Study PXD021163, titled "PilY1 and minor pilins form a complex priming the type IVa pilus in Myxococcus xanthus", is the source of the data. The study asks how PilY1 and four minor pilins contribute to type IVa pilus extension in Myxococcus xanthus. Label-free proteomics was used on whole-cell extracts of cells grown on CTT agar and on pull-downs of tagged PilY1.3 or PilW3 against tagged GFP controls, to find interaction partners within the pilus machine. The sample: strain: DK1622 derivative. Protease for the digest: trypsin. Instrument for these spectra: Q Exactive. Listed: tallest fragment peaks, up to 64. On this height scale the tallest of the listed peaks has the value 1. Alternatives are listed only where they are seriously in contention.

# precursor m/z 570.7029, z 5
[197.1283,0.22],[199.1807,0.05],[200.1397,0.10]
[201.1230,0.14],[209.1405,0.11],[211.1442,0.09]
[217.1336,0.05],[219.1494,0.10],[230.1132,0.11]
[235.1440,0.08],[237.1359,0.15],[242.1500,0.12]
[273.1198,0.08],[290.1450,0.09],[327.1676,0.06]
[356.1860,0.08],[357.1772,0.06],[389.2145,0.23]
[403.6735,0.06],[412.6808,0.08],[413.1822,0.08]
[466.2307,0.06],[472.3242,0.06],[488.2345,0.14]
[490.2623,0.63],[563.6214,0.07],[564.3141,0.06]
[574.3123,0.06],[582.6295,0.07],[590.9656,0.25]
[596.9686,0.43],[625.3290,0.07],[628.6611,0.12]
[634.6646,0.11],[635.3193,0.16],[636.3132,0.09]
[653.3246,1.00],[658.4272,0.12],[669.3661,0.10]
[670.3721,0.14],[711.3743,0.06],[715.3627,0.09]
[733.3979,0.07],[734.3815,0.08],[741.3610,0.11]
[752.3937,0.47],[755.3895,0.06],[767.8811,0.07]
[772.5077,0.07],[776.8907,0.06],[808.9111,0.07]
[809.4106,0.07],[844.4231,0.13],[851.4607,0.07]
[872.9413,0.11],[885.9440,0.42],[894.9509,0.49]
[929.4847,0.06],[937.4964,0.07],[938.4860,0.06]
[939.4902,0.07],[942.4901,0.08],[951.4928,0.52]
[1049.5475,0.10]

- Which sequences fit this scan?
  HVHSLHGYFLRPGDATLPVVYTVDR
Estimated probability: 0.99
Runners-up: none close

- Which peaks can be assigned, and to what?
  - 290.1450: y2
- 389.2145: y3
- 490.2623: y4
- 653.3246: y5
- 327.1676: y5^2
- 752.3937: y6
- 851.4607: y7
- 237.1359: b2
- 574.3123: b5
- 711.3743: b6
- 356.1860: b6^2
- 466.2307: b8^2
- 808.9111: b14^2
- 844.4231: b15^2
- 894.9509: b16^2
- 596.9686: b16^3
- 951.4928: b17^2
- 634.6646: b17^3
- 1049.5475: b19^2
- 273.1198: y2-NH3
- 635.3193: y5-H2O
- 734.3815: y6-H2O
- 885.9440: b16-H2O^2
- 942.4901: b17-H2O^2
- 209.1405: a2
- 197.1283: int. PV
- 201.1230: int. SL
- 211.1442: int. LP
- 809.4106: b14^2 isotope

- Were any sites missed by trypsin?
  Missed cleavages: none.

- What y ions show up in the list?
  y2, y3, y4, y5, y6 and y7.